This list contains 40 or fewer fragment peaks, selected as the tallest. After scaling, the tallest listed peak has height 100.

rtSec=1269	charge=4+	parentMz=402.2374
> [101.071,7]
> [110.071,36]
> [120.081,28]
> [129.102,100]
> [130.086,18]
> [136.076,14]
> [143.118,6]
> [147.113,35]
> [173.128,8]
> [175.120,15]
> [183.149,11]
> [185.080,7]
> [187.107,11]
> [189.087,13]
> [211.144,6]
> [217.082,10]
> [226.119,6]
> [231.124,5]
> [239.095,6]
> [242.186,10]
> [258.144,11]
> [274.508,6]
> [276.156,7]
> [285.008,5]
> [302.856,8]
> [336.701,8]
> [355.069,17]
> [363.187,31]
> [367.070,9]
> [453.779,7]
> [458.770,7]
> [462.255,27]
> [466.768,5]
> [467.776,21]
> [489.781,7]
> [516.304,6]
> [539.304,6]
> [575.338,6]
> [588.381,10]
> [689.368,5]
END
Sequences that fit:
1. IKHSKPGSVPLVSEK 0.99
Formula: C72H124N20O21
Theoretical neutral mass: 1604.9250 Da
Error: -2.8 ppm
Bonds covered: 7 of 14
Source protein: DDB1- and CUL4-associated factor 13 (DCAF13, Q9NV06)
Protein positions: 422-436
Measured neutral mass: 1604.920 Da
Ion assignments:
mz,ion
147.113,y1
276.156,y2
363.187,y3
462.255,y4
575.338,y5
336.701,y6 2+
242.186,b2
467.776,b9 2+
516.304,b10 2+
129.102,y1-H2O
130.086,y1-NH3
258.144,y2-H2O
458.770,b9-H2O 2+
110.071,immonium H

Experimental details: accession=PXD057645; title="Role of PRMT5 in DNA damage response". Organism: Homo sapiens. The study examines PRMT5, a symmetric arginine dimethyltransferase, and its interacting nuclear and mitochondrial proteins in human cells, and evaluates arginine methylation of these partners. Proteolysis was carried out with trypsin. Mass spectrometer Orbitrap Exploris 240, fragmentation HCD.